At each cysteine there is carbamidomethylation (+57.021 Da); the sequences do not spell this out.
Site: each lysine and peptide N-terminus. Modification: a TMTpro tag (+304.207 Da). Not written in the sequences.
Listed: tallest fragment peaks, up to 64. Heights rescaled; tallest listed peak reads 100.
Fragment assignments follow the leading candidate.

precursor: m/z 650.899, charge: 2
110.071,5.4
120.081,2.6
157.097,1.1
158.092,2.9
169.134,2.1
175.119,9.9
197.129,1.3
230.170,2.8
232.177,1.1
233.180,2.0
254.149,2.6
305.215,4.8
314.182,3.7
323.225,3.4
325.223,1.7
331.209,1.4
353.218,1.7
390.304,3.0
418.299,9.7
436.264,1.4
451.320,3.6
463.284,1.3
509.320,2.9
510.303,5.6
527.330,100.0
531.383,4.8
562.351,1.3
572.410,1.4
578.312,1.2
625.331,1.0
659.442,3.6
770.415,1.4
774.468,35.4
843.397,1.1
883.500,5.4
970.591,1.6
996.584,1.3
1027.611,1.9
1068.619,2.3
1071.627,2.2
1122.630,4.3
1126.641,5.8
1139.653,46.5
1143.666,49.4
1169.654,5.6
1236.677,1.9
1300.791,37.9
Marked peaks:
mz,ion
175.12,y1+ +R
331.21,y3+ +GV
527.33,y5+ +PV
770.42,y7+ +QD
883.50,y8+ +L
418.30,b1+ +L
531.38,b2+ +L
659.44,b3+ +Q
774.47,b4+ +D
970.59,b6+ +PV
1027.61,b7+ +G
158.09,y1-NH3+
314.18,y3-NH3+
510.30,y5-NH3+
625.33,y6-NH3+
390.30,a1+
1300.79,precursor+
157.10,int(VG)
169.13,int(PV-CO)
197.13,int(PV)
254.15,int(PVG)
353.22,int(PVGV)
305.22,whole tag
Rank 1: LLQDPVGVR - secure, 99%
Molecular formula: C52[13C]7H102N14[15N]2O16 | Theoretical neutral mass: 1299.7835 Da | Share of listed intensity explained: 61% | Protein's organism: Rattus norvegicus | Precursor neutral mass: 1299.783 Da | Residues the ladder does not order: P5-V6

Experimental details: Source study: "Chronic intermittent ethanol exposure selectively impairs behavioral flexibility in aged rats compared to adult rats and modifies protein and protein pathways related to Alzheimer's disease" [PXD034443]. Species: Rattus norvegicus. Enzyme used for proteolysis: trypsin. Mass spectrometer used: Q Exactive HF.